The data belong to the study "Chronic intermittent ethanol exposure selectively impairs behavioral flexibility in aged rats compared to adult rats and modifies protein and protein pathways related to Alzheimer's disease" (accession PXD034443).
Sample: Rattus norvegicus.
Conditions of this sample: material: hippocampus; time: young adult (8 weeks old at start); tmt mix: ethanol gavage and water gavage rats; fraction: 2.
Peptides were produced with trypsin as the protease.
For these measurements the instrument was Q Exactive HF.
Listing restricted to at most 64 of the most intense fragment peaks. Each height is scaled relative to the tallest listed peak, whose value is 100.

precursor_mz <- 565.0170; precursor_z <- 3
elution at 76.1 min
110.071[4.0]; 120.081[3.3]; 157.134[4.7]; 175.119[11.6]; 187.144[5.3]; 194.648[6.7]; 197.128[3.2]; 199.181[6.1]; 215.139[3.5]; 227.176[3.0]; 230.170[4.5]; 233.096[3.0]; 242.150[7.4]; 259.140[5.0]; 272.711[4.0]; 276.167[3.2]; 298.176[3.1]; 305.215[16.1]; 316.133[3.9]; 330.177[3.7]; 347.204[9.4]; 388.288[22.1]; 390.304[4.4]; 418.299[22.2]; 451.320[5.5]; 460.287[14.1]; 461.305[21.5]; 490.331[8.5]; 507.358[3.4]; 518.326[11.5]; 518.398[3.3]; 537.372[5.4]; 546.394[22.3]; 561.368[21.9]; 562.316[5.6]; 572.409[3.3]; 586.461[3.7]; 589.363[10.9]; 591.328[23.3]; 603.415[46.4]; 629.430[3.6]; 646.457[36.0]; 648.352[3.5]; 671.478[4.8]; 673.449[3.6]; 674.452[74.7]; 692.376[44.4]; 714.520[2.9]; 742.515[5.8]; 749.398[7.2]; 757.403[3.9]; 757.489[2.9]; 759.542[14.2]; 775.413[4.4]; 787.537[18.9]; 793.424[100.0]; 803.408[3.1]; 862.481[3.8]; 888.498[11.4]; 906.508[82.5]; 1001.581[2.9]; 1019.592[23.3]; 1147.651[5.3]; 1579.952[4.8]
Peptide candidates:
1. LK[TMTpro]GAILTTMLATR	99%
Calculated mass: 1692.0293 Da
Share of listed intensity explained: 76%
Neutral mass: 1692.029 Da
Residues whose order the peaks leave open: none
Ion assignments: 793.424 [y7+], 906.508 [y8+], 674.452 [b4+], 603.415 [b3+], 692.376 [y6+], 646.457 [a4+], 591.328 [y5+], 1019.592 [y9+], 546.394 [b2+], 561.368 [internal K[TMTpro]GA], 787.537 [b5+], 305.215 [intact tag], 759.542 [a5+], 460.287 [y4+], 175.119 [y1+], 888.498 [y8-H2O+], 347.204 [y3+], 490.331 [internal K[TMTpro]G], 242.150 [internal GAI], 199.181 [internal IL-CO], 187.144 [internal LT-CO], 1147.651 [y11+], 259.140 [y2-NH3+], 1579.952 [y12+], 775.413 [y7-H2O+], 330.177 [y3-NH3+], 215.139 [internal LT], 518.398 [a2+], 197.128 [internal LT-H2O], 276.167 [y2+], 227.176 [internal IL], 233.096 [internal TM], 1001.581 [y9-H2O+]